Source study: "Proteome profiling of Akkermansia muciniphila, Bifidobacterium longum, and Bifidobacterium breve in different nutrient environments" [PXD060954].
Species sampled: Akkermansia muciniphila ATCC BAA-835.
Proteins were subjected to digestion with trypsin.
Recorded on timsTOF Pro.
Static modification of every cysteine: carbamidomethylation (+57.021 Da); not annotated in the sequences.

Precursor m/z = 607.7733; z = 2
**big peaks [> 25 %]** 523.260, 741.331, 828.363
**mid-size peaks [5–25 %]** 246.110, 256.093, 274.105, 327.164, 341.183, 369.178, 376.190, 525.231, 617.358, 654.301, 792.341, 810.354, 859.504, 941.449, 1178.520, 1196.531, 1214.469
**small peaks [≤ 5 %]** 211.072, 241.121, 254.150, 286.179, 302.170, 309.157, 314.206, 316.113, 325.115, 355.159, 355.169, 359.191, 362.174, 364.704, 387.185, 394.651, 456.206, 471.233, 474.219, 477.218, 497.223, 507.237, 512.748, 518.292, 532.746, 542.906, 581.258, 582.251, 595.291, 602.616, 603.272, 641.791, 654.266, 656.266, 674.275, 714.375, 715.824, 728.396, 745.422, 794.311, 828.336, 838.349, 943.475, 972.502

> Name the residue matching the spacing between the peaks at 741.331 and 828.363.
The spacing comes out at 87.032. That corresponds to serine (S), residue mass 87.032.

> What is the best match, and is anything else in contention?
DGTISSMFSGGR 0.99

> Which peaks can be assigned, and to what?
246.11 a(3)
256.09 b(3)-H2O
274.11 b(3)
302.17 TIS internal
359.19 a(4)
369.18 b(4)-H2O
376.19 y(4)
387.19 b(4)
456.21 b(5)-H2O
471.23 y(9)++
474.22 b(5)
512.75 y(10)-H2O++
523.26 y(5)
654.30 y(6)
674.28 b(7)-H2O
741.33 y(7)
810.35 y(8)-H2O
828.36 y(8)
941.45 y(9)

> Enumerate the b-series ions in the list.
b3, b4 and b5.